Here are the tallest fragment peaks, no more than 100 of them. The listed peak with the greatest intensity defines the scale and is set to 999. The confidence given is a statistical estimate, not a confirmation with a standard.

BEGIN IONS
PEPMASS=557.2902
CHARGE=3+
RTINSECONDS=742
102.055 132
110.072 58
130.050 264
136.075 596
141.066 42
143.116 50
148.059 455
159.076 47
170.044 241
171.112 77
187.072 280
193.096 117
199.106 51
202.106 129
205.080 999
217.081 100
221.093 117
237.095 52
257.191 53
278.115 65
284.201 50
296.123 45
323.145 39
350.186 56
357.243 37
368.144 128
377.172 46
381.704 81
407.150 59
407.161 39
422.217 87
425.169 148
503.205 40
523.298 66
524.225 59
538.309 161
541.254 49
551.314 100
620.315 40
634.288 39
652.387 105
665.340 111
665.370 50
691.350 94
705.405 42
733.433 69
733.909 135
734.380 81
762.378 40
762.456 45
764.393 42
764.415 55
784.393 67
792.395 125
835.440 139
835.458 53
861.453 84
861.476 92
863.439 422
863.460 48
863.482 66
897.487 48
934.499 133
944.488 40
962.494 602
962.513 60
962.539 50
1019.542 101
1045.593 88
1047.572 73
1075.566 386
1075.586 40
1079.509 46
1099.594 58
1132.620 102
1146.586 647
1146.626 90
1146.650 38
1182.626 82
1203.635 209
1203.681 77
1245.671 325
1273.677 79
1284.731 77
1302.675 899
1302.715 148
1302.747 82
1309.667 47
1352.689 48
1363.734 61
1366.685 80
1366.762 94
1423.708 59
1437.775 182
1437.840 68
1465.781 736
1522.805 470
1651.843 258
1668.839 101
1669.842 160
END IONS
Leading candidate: TPDKVNHAVLAVGYGE
Confidence in the match: very high, 99%
Modified residues: none
Formula: C74H116N20O24
Calculated monoisotopic mass: 1668.8471 Da
Bonds covered: 10 of 15
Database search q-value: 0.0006
Source protein: Pro-cathepsin H (CTSH, P09668)
Position in protein: 275-290
Precursor neutral mass: 1668.849 Da
Order not fixed by the main ion series: T1-P2, D3-H7
Matched peaks: 102.055: imm(E) | 110.072: imm(H) | 130.050: y(1)-H2O | 136.075: imm(Y) | 148.059: y(1) | 171.112: a(2) | 187.072: y(2)-H2O | 193.096: int(GY-CO) | 199.106: b(2) | 205.080: y(2) | 221.093: int(GY) | 278.115: int(GYG) | 296.123: b(3)-H2O | 323.145: int(NHA) | 368.144: y(3) | 407.161: y(4)-H2O | 422.217: int(VNHA) | 425.169: y(4) | 524.225: y(5) | 538.309: b(10)^2+ | 691.350: int(PDKVNH) | 792.395: b(7) | 835.440: a(8) | 863.439: b(8) | 944.488: b(9)-H2O | 962.513: b(9) | 1075.586: b(10) | 1146.626: b(11) | 1245.671: b(12) | 1284.731: b(13)-H2O | 1302.715: b(13) | 1437.775: a(14) | 1465.781: b(14) | 1522.805: b(15) | 1669.842: prec

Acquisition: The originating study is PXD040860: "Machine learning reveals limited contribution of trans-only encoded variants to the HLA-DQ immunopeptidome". Taxonomy: Homo sapiens. Sample conditions: run type: fraction series; strain: IHW09090; material: HLA-homozygous B lymphoblastoid cells; medium: RPMI with 15% fetal bovine serum and sodium pyruvate; extract: HLA-DQ-bound peptides (SPVL3 antibody affinity eluate); fraction: RP-HPLC fraction 19. No protease was used to prepare these peptides. Which instrument? TripleTOF 5600.